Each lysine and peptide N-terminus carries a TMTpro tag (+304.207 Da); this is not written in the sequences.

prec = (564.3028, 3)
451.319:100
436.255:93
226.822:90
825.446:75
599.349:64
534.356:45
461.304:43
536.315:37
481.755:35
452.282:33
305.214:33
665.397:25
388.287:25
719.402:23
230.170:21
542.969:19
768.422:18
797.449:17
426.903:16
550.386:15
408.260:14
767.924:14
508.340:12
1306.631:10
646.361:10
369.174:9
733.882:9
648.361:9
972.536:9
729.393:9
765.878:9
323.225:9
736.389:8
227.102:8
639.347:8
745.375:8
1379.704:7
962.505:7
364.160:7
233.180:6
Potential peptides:
* FFPEHM(ox)MK - about even, 55%
* FFPEHMM(ox)K - about even, 40%
Annotation (top candidate):
intact tag	305.214
int(PEH)	364.160
y1+	451.319
b1+	452.282
b5++	481.755
prec-CH4SO+++	542.969
b2+	599.349
y3-CH4SO+	665.397
y3+	729.393
a4+	797.449
b4+	825.446
b5+	962.505

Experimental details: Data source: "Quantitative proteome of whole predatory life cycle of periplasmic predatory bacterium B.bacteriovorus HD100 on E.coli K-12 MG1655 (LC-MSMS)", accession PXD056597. Sample source (organism): Bdellovibrio bacteriovorus HD100. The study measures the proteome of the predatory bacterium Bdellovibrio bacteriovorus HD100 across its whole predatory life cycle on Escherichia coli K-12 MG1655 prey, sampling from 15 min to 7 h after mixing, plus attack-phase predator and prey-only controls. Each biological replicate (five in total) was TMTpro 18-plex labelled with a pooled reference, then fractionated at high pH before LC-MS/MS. Conditions of this sample: strain: HD100 and K-12 MG1655; material: cell pellet; genotype: wild type; medium: Ca/HEPES buffer. The protein sample was treated with trypsin for digestion. The mass spectrometer used for acquisition was Orbitrap Fusion Lumos.